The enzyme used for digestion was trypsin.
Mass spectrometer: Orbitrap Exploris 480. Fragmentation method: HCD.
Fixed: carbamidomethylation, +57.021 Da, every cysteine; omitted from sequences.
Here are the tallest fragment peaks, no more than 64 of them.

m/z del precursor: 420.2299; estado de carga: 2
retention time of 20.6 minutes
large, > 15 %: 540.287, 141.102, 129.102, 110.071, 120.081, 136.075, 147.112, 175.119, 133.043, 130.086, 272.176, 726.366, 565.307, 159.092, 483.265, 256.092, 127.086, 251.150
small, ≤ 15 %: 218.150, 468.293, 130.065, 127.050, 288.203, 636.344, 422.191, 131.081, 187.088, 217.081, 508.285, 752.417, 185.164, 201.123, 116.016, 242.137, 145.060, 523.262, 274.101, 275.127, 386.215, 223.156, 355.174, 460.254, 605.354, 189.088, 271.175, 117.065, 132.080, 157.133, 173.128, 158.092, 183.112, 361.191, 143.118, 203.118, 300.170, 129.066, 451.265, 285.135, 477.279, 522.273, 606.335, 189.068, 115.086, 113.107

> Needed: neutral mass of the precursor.
M = (m/z − 1.00728) × 2 = 838.445 Da.

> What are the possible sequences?
IWGPGPGR 98%

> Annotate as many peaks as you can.
  158.092 y1-NH3
  159.092 Imm-W
  175.119 y1
  242.137 y5²⁺
  272.176 a2
  300.170 b2
  355.174 y7-NH3²⁺
  386.215 y4
  483.265 y5
  523.262 y6-NH3
  540.287 y6
  726.366 y7
Another precursor seems to contribute: KTMVCAGGYIR/3 at m/z 419.21, with y2 288.203, b3 361.191, y3 451.265, b4 460.254, y4 508.285, y5 565.307, y6 636.344